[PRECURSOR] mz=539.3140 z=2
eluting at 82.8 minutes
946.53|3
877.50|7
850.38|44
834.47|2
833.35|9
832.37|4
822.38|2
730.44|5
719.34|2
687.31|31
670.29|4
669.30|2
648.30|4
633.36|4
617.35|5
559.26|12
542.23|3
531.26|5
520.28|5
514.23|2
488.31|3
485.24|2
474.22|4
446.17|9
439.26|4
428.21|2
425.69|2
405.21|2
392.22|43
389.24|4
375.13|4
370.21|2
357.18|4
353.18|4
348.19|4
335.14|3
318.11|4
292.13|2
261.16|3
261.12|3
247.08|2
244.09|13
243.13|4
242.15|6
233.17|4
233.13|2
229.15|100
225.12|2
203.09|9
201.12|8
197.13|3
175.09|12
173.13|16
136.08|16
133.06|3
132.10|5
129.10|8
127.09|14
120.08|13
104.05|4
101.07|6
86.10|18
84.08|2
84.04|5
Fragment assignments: 86.10 is imm L/I | 173.13 is a2 | 120.08 is imm F | 201.12 is b2 | 877.50 is y7 | 730.44 is y6 | 84.04 is imm E-H2O | 132.10 is y1 | 617.35 is y5 | 348.19 is b3 | 243.13 is y2-H2O | 389.24 is y3 | 439.26 is y7²⁺ | 946.53 is b8 | 488.31 is y4 | 84.08 is imm K-NH3
Likeliest peptide: SLFLEVKEL, 99%
Modified residues: none
Intensity explained: 19%
Backbone bonds with an ion: 6 of 8
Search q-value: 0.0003
Protein match: Peroxisomal targeting signal 1 receptor (PEX5, P50542)

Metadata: The sample derives from Homo sapiens. Digestion protocol: none (no protease). The peptide ions were fragmented by HCD; the mass spectrometer was Orbitrap Fusion.